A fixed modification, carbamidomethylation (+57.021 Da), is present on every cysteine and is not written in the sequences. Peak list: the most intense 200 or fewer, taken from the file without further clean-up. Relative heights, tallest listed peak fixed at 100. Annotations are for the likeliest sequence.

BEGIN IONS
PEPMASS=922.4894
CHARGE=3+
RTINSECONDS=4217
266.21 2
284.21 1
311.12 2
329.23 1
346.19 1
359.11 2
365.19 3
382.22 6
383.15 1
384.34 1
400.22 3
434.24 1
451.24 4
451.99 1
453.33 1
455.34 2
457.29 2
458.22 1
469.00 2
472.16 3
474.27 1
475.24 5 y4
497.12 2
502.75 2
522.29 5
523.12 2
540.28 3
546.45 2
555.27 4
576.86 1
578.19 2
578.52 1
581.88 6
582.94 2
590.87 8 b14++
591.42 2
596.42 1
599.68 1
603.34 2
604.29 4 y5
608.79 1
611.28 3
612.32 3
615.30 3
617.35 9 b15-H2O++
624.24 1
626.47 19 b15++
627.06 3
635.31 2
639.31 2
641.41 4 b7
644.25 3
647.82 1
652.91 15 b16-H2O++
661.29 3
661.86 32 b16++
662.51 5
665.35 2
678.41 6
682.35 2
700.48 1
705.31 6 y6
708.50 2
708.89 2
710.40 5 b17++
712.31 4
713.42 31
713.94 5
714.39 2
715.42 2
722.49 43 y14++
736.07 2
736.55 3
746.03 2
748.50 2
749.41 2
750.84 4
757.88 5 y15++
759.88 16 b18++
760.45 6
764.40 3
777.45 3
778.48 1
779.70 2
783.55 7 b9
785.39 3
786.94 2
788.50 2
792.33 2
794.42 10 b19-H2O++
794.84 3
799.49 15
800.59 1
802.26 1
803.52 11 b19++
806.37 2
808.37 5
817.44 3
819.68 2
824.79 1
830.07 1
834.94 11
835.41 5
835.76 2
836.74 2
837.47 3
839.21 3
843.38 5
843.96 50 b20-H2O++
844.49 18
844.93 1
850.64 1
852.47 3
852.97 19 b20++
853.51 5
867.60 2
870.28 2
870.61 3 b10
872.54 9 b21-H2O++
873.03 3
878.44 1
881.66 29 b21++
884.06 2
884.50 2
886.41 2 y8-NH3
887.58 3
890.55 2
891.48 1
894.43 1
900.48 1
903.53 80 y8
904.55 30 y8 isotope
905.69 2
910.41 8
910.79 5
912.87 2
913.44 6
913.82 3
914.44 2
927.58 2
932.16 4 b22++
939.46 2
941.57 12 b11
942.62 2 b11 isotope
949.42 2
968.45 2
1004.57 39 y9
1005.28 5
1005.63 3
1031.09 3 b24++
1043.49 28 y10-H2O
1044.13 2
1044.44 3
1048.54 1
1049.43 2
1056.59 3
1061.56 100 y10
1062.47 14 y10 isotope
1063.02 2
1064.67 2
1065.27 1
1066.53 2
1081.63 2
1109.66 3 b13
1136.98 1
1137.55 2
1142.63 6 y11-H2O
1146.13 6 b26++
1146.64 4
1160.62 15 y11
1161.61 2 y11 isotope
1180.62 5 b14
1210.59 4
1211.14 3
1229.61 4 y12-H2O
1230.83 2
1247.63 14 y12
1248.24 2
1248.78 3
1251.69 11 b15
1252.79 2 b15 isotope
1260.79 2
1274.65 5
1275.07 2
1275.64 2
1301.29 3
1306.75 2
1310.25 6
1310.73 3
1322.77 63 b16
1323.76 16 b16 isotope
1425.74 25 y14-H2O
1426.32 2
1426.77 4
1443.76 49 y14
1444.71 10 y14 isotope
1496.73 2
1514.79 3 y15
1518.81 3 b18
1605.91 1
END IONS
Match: KGVVASVAASAPAAAAPVSVGTPTTEEQAK, very high
Monoisotopic mass: 2764.4607 Da; Error: -5.2 ppm; Cleavages seen: 17 of 29; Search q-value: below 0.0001; Source protein: Uncharacterized protein (AB1Y20_006773, A0AB34IZA0); Residues: 98-127; Taxon: Prymnesium parvum; Neutral mass: 2764.446 Da; Residues the ladder does not order: K1-V7, P12-A13, P23-T24, E27-K30

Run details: Species: Prymnesium parvum. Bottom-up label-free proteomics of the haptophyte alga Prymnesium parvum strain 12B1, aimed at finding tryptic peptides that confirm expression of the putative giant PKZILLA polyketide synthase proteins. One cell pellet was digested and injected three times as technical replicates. The sample: strain: 12B1; material: lyophilized cell pellet; extract: tryptic peptides (urea/SDS lysate). Cleaved with trypsin. Spectra were acquired by CID fragmentation; the instrument was Orbitrap Fusion. Low-resolution MS/MS; allow 0.5 m/z on fragment masses.